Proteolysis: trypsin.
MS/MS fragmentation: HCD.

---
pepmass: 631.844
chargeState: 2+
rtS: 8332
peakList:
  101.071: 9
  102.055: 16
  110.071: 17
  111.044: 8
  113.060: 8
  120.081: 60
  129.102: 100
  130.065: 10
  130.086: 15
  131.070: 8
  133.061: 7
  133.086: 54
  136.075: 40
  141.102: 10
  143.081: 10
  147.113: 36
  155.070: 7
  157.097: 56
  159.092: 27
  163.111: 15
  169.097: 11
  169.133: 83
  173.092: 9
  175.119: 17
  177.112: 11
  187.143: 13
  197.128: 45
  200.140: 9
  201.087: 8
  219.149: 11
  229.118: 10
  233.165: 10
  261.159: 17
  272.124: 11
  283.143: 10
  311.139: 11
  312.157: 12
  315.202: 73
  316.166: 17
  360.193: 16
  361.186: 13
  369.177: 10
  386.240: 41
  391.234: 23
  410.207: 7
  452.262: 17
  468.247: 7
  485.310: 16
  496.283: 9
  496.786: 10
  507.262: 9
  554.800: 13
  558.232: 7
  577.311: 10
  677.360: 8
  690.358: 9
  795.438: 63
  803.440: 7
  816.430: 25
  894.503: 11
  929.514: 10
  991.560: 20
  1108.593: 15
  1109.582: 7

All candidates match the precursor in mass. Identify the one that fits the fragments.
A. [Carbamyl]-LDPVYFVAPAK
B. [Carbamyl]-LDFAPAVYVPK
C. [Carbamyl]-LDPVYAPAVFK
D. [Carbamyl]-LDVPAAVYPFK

A, i.e. [Carbamyl]-LDPVYFVAPAK. Ion matches (b and y): 12 for A, 5 for B, 9 for C and 8 for D.

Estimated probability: 99%
Fragment matches: {"immonium F": 120.081, "a1": 129.102, "y1-NH3": 130.086, "immonium Y": 136.075, "internal AP-CO": 141.102, "y1": 147.113, "b1": 157.097, "internal AP": 169.097, "internal PV-CO": 169.133, "internal PV": 197.128, "y2-H2O": 200.140, "b2": 272.124, "internal YF-CO": 283.143, "internal YF": 311.139, "internal DPV": 312.157, "y3": 315.202, "internal PVY": 360.193, "b3": 369.177, "y4": 386.240, "internal VYF": 410.207, "b4": 468.247, "y5": 485.310, "y9++": 496.283, "y9++ 13C": 496.786, "internal PVYF": 507.262, "internal PVYFVA": 677.360, "y7": 795.438, "y8": 894.503, "y9": 991.560}